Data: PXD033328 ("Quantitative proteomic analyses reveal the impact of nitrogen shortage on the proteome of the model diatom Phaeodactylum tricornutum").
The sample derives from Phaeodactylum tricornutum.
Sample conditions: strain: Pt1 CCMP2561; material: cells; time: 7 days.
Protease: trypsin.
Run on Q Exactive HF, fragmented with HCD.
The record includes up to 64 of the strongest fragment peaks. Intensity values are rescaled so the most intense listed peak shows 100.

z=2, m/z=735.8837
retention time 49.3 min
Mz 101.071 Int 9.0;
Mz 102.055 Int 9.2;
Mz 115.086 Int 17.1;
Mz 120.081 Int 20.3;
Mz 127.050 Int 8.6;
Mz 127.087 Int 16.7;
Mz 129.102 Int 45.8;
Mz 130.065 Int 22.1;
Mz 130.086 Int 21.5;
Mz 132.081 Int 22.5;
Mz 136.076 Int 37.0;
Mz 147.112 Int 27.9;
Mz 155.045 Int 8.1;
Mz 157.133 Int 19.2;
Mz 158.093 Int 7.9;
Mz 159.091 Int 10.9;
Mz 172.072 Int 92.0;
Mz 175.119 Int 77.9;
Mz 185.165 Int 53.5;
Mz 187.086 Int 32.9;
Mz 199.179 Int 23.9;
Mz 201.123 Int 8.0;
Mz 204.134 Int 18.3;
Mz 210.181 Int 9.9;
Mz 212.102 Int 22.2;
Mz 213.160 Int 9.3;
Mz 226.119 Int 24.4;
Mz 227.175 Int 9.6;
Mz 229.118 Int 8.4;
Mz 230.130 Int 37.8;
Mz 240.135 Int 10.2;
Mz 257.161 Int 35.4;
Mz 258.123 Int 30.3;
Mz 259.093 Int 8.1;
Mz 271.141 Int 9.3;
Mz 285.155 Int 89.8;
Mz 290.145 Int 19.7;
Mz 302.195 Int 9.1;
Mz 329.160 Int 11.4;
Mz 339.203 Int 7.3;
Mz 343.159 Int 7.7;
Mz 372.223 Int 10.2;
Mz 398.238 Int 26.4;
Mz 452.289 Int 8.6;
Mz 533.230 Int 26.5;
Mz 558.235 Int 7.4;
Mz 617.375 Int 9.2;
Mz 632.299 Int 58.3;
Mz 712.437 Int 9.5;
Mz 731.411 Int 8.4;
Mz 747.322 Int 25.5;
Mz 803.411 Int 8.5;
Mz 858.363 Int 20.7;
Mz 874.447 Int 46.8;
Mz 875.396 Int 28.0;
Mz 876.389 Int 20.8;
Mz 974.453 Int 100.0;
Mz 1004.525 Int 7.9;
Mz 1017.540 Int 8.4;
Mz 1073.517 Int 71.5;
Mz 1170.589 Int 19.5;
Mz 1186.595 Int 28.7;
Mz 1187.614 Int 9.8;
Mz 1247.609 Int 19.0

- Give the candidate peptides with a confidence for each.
  GNILVVQDVGGEDR
Probability: 0.99

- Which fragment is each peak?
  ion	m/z
y1	175.119
y2	290.145
y5	533.230
y6	632.299
y7	747.322
y9	974.453
y10	1073.517
y11	1186.595
b2	172.072
b3	285.155
b4	398.238
y1-NH3	158.093
y8-NH3	858.363
b2-NH3	155.045
a3	257.161
internal-LV-CO	185.165
internal-IL-CO	199.179
internal-LV	213.160
internal-IL	227.175
internal-VQD	343.159
imm. Q	101.071
imm. E	102.055

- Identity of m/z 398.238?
  Identity of m/z 398.238: b4 - the first 4 residues (GNIL), charge 1+.

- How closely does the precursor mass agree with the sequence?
  Error +3.7 ppm vs. calculated m/z 735.8810.

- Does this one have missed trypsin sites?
  Zero missed sites.